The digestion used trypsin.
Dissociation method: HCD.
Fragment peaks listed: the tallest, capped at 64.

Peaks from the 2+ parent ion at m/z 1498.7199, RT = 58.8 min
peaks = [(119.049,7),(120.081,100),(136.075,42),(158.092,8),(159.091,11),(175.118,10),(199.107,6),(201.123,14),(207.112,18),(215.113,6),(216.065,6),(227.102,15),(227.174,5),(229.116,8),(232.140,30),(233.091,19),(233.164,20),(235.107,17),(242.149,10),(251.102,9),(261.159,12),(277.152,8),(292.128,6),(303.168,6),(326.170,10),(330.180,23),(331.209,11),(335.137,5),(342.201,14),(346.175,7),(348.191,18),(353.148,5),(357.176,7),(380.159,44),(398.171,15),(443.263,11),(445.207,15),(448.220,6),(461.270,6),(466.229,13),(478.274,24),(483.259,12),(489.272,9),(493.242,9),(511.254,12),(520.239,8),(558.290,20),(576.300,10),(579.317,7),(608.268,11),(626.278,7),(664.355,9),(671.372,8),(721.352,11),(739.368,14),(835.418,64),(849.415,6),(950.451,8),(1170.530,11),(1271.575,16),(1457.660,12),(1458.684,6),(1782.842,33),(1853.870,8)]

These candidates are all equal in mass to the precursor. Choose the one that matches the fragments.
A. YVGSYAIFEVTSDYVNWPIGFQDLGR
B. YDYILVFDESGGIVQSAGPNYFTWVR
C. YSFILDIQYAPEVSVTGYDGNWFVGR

C

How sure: 98%
Fragment assignments: 120.081 is immonium F; 136.075 is immonium Y; 158.092 is y1-17; 159.091 is immonium W; 175.118 is y1; 199.107 is PE-28 internal; 201.123 is VT internal; 207.112 is SF-28 internal; 215.113 is y2-17; 227.102 is PE internal; 227.174 is IL internal; 229.116 is LD internal; 232.140 is y2; 233.091 is b2-18; 233.164 is FI-28 internal; 235.107 is SF internal; 242.149 is IQ internal; 251.102 is b2; 261.159 is FI internal; 292.128 is QY internal; 326.170 is PEV internal; 330.180 is SFI-18 internal; 331.209 is y3; 342.201 is ILD internal; 348.191 is SFI internal; 357.176 is DIQ internal; 380.159 is b3-18; 398.171 is b3; 478.274 is y4; 483.259 is a4; 489.272 is FILD internal; 493.242 is b4-18; 511.254 is b4; 520.239 is DIQY internal; 664.355 is y5; 721.352 is b6-18; 739.368 is b6; 835.418 is y7; 950.451 is y8; 1170.530 is y10; 1271.575 is y11; 1782.842 is y16; 1853.870 is y17